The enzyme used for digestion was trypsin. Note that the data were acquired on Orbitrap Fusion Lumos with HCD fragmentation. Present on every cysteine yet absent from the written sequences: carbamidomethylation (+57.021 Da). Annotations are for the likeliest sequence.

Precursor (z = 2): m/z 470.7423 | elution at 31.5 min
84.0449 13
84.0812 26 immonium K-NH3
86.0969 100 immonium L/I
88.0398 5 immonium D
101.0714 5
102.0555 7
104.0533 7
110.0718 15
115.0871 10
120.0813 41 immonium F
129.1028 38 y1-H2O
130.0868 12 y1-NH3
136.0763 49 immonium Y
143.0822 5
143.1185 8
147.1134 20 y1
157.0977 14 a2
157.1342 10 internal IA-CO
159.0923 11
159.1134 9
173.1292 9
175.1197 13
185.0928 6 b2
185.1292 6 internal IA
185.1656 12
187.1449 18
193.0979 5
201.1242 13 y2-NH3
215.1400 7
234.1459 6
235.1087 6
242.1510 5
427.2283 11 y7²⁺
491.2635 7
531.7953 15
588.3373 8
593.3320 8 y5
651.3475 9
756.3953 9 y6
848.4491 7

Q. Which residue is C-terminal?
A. Lysine (K).

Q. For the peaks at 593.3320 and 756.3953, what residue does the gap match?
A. The two peaks differ by 163.0633; this matches tyrosine (Y), residue mass 163.0633.

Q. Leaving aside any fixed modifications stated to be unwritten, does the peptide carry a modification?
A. No, nothing to report.

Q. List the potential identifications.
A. SPYFDIAK, 99%

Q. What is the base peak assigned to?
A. m/z: 86.0969 | Ion: immonium L/I | Description: the immonium ion of leucine or isoleucine

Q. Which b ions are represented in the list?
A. b2.

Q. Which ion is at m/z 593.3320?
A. You are looking at y5 at m/z 593.3320, which corresponds to the last 5 residues (FDIAK), charge 1+.

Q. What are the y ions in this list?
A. y1, y5, y6 and y7.